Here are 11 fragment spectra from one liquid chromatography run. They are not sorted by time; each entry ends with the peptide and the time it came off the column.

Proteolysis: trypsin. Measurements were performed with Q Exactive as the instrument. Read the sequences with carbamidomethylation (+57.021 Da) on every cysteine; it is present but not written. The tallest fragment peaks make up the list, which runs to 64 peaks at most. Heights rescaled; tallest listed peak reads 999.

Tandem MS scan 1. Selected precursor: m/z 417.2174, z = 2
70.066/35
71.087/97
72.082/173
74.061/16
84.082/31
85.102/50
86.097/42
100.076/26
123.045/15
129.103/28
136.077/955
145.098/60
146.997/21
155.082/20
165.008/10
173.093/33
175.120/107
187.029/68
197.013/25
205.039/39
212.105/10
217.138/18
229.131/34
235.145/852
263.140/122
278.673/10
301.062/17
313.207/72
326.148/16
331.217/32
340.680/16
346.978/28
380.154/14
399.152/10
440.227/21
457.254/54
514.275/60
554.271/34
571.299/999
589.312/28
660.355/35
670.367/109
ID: YVGGPNAR [0.99]
Matched peaks:
175.12	y_1
457.25	y_4
229.13	y_4²⁺
514.28	y_5
571.30	y_6
670.37	y_7
263.14	b_2
440.23	y_4-NH3
554.27	y_6-NH3
235.15	a_2
155.08	int(GP)
212.11	int(PN)
326.15	int(GGPN)
70.07	immonium P
72.08	immonium V
136.08	immonium Y
Recorded at 18.7 min

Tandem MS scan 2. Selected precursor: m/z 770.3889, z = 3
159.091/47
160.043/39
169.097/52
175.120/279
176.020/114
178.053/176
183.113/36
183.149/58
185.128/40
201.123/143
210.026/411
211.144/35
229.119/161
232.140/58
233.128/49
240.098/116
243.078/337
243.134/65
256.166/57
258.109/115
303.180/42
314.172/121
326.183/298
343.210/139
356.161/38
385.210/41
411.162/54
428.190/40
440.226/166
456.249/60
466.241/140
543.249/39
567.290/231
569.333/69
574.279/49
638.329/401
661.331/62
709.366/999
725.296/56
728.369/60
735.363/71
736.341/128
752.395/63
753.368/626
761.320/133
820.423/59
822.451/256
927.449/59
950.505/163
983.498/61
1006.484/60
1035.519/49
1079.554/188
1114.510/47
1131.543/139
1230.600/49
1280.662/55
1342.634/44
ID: AAIEALENDFGVEQIAATYAGR [0.99]
Matched peaks:
175.12	y_1
232.14	y_2
303.18	y_3
466.24	y_4
567.29	y_5
638.33	y_6
709.37	y_7
822.45	y_8
950.51	y_9
1079.55	y_10
256.17	b_3
385.21	b_4
456.25	b_5
569.33	b_6
927.45	b_9
1131.54	b_11
1230.60	b_12
1114.51	b_11-NH3
1342.63	b_13-NH3
185.13	int(AI)
201.12	int(VE-CO)
229.12	int(VE)
240.10	int(EQ-H2O)
243.13	int(IE)
258.11	int(EQ)
314.17	int(AIE)
Recorded at 122.2 min

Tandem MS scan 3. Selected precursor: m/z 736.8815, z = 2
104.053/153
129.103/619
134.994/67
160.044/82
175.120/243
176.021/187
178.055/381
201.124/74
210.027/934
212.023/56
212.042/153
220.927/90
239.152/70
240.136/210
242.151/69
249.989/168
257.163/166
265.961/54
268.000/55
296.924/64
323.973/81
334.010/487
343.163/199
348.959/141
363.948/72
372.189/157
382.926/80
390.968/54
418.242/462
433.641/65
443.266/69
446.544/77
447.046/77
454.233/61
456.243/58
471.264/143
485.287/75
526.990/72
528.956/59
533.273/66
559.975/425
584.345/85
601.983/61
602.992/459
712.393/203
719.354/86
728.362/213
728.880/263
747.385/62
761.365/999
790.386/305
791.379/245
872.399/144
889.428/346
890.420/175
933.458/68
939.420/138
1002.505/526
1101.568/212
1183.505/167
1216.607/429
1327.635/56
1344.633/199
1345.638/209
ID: KQDVLQPMDGSVR [0.99]
Matched peaks:
175.12	y_1
418.24	y_4
533.27	y_5
761.37	y_7
889.43	y_8
1002.51	y_9
1101.57	y_10
1216.61	y_11
257.16	b_2
372.19	b_3
471.26	b_4
584.35	b_5
712.39	b_6
872.40	y_8-NH3
1327.64	y_12-NH3
239.15	b_2-H2O
240.14	b_2-NH3
454.23	b_4-NH3
443.27	a_4
728.36	prec-NH3²⁺
242.15	int(LQ)
343.16	int(QDV)
104.05	immonium M
Recorded at 64.1 min

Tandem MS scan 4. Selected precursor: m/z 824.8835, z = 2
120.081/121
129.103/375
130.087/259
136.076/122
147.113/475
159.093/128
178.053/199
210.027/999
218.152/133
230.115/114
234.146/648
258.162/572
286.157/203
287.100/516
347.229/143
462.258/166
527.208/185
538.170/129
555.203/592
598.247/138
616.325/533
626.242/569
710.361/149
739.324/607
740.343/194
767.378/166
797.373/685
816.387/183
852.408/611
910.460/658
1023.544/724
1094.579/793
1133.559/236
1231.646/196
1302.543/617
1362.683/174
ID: DNGMHALIGYDDLSK [0.99]
Matched peaks:
147.11	y_1
234.15	y_2
347.23	y_3
462.26	y_4
740.34	y_6
797.37	y_7
910.46	y_8
1023.54	y_9
1094.58	y_10
1231.65	y_11
616.33	y_11²⁺
1362.68	y_12
710.36	y_13²⁺
767.38	y_14²⁺
287.10	b_3
555.20	b_5
626.24	b_6
739.32	b_7
852.41	b_8
1302.54	b_12
129.10	y_1-H2O
130.09	y_1-NH3
538.17	b_5-NH3
527.21	a_5
598.25	a_6
816.39	prec-NH3²⁺
136.08	immonium Y
Recorded at 93.4 min

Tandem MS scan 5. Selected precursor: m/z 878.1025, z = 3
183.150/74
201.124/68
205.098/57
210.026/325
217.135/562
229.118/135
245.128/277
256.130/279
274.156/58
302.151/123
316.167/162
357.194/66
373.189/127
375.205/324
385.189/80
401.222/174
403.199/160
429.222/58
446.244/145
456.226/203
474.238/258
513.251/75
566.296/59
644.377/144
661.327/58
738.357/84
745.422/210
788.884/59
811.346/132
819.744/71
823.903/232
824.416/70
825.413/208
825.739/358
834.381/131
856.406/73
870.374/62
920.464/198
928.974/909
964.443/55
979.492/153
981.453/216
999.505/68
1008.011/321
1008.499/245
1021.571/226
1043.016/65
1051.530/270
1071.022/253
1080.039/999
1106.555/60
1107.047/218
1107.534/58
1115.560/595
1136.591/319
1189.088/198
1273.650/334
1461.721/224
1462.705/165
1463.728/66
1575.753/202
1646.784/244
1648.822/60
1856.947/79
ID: TGPFAGSGTPIANGMHDYLTLLNER [0.99]
Matched peaks:
644.38	y_5
745.42	y_6
1021.57	y_8
1136.59	y_9
1273.65	y_10
1461.72	y_12
1575.75	y_13
1646.78	y_14
823.90	y_14²⁺
1856.95	y_16
928.97	y_16²⁺
979.49	y_17²⁺
1008.01	y_18²⁺
1051.53	y_19²⁺
1080.04	y_20²⁺
1115.56	y_21²⁺
1189.09	y_22²⁺
825.41	y_23³⁺
256.13	b_3
403.20	b_4
474.24	b_5
920.46	y_16-NH3²⁺
999.51	y_18-NH3²⁺
1043.02	y_19-NH3²⁺
1071.02	y_20-H2O²⁺
1106.56	y_21-H2O²⁺
1107.05	y_21-NH3²⁺
385.19	b_4-H2O
456.23	b_5-H2O
513.25	b_6-H2O
375.21	a_4
446.24	a_5
217.14	int(PF-CO)
245.13	int(PF)
302.15	int(GPF)
316.17	int(PFA)
373.19	int(GPFA)
Recorded at 122.3 min

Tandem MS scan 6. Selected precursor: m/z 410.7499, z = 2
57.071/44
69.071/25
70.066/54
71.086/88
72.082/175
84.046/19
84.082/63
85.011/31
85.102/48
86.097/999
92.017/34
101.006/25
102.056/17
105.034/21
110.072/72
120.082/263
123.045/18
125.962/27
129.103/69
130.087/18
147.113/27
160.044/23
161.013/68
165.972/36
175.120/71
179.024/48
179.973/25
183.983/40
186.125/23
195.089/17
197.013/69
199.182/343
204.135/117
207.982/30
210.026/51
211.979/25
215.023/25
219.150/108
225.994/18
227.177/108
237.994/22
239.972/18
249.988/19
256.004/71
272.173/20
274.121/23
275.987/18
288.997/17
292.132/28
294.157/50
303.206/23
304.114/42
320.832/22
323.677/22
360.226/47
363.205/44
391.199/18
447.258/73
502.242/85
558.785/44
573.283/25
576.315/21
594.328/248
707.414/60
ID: ILFSGVGK [0.99]
Matched peaks:
147.11	y_1
204.14	y_2
303.21	y_3
360.23	y_4
447.26	y_5
594.33	y_6
707.41	y_7
227.18	b_2
129.10	y_1-H2O
130.09	y_1-NH3
186.13	y_2-H2O
576.32	y_6-H2O
199.18	a_2
274.12	int(FSG-H2O)
292.13	int(FSG)
391.20	int(FSGV)
72.08	immonium V
84.08	immonium K-NH3
86.10	immonium L/I
120.08	immonium F
Recorded at 64.6 min

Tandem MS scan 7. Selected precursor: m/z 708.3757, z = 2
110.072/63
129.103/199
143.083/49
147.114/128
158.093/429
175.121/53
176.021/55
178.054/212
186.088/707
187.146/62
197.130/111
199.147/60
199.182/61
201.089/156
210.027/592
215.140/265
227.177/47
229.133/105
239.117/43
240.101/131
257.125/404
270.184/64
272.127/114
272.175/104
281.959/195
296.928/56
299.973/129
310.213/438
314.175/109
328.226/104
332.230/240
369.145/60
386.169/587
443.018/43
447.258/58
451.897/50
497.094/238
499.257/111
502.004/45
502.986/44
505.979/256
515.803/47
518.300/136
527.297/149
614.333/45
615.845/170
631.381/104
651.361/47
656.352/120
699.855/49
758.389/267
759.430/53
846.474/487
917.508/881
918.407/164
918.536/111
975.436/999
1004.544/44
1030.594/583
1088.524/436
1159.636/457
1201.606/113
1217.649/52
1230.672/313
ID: NAAEIASQLADGKK [0.99]
Matched peaks:
147.11	y_1
332.23	y_3
447.26	y_4
518.30	y_5
631.38	y_6
846.47	y_8
917.51	y_9
1030.59	y_10
515.80	y_10²⁺
1159.64	y_11
1230.67	y_12
615.85	y_12²⁺
651.36	y_13²⁺
186.09	b_2
257.13	b_3
386.17	b_4
499.26	b_5
129.10	y_1-H2O
239.12	b_3-H2O
240.10	b_3-NH3
369.15	b_4-NH3
158.09	a_2
229.13	a_3
143.08	int(AA)
201.09	int(AE)
272.13	int(AAE)
314.18	int(AEI)
Recorded at 70.1 min

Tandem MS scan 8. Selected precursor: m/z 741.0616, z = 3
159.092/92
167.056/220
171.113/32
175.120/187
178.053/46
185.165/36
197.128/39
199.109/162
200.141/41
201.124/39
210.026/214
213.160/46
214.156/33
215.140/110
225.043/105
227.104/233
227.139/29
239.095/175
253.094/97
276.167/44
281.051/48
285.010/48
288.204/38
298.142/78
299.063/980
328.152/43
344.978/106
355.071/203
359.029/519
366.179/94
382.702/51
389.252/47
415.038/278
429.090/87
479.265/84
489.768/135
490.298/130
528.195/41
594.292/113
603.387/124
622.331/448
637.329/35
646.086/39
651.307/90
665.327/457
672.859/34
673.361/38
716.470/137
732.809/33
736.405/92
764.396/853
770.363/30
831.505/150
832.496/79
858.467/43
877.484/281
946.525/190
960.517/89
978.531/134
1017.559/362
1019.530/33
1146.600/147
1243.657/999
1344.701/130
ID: HDLIDAVITPEADDLLTITR [0.99]
Matched peaks:
175.12	y_1
276.17	y_2
389.25	y_3
490.30	y_4
603.39	y_5
716.47	y_6
831.51	y_7
946.53	y_8
1017.56	y_9
1146.60	y_10
1243.66	y_11
622.33	y_11²⁺
1344.70	y_12
672.86	y_12²⁺
253.09	b_2
366.18	b_3
479.27	b_4
594.29	b_5
665.33	b_6
764.40	b_7
382.70	b_7²⁺
877.48	b_8
978.53	b_9
489.77	b_9²⁺
960.52	b_9-H2O
637.33	a_6
736.41	a_7
171.11	int(AV)
185.17	int(VI-CO)
197.13	int(IT-H2O)
199.11	int(TP)
213.16	int(VI)
215.14	int(IT)
227.10	int(PE)
298.14	int(PEA)
328.15	int(TPE)
528.20	int(PEADD)
673.36	y_12²⁺ isotope
Recorded at 126.8 min

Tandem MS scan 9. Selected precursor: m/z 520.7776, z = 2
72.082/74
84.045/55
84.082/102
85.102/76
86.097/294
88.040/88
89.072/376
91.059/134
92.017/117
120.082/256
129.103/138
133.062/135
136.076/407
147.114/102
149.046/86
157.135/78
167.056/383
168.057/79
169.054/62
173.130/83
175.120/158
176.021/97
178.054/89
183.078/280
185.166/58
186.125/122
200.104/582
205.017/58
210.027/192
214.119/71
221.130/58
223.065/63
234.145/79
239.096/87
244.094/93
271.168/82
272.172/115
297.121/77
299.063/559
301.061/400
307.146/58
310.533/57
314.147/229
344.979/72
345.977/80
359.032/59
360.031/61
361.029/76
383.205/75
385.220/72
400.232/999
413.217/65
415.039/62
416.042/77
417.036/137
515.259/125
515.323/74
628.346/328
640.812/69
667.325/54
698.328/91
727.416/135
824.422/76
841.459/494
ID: AQNVLDPQR [0.99]
Matched peaks:
175.12	y_1
400.23	y_3
515.26	y_4
628.35	y_5
727.42	y_6
841.46	y_7
200.10	b_2
314.15	b_3
413.22	b_4
383.21	y_3-NH3
183.08	b_2-NH3
297.12	b_3-NH3
385.22	a_4
72.08	immonium V
84.05	immonium Q-NH3
86.10	immonium L/I
88.04	immonium D
Recorded at 41.0 min

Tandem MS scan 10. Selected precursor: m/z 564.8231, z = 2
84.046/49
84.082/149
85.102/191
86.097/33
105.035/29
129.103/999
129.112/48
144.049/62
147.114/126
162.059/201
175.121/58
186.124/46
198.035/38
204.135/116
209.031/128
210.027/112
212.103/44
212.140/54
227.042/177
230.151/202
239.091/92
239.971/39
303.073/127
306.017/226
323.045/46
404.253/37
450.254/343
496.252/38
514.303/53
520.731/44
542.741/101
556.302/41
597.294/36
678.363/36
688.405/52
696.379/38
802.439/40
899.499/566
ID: TKPNANVTVGK [0.99]
Matched peaks:
147.11	y_1
204.14	y_2
404.25	y_4
688.41	y_7
802.44	y_8
899.50	y_9
450.25	y_9²⁺
514.30	y_10²⁺
230.15	b_2
129.10	y_1-H2O
186.12	y_2-H2O
212.14	b_2-H2O
496.25	int(PNANV)
84.08	immonium K-NH3
Recorded at 29.5 min

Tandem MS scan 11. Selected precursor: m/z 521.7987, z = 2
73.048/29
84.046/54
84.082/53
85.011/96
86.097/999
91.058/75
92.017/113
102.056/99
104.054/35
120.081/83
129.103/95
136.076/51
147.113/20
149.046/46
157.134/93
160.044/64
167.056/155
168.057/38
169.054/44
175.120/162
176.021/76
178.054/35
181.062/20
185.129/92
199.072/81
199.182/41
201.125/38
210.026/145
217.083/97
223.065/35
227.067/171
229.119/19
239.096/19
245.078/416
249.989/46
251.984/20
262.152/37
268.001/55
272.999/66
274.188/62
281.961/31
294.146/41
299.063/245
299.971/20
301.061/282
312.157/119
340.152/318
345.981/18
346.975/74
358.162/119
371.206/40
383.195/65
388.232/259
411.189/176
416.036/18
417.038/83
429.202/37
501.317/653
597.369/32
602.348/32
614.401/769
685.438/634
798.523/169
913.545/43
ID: EDLALLNVR [0.99]
Matched peaks:
175.12	y_1
274.19	y_2
388.23	y_3
501.32	y_4
614.40	y_5
685.44	y_6
798.52	y_7
913.55	y_8
245.08	b_2
358.16	b_3
429.20	b_4
371.21	y_3-NH3
597.37	y_5-NH3
227.07	b_2-H2O
340.15	b_3-H2O
411.19	b_4-H2O
102.06	a_1
217.08	a_2
157.13	int(LA-CO)
185.13	int(LA)
201.13	int(DL-CO)
229.12	int(DL)
84.05	immonium E-H2O
86.10	immonium L/I
Recorded at 88.5 min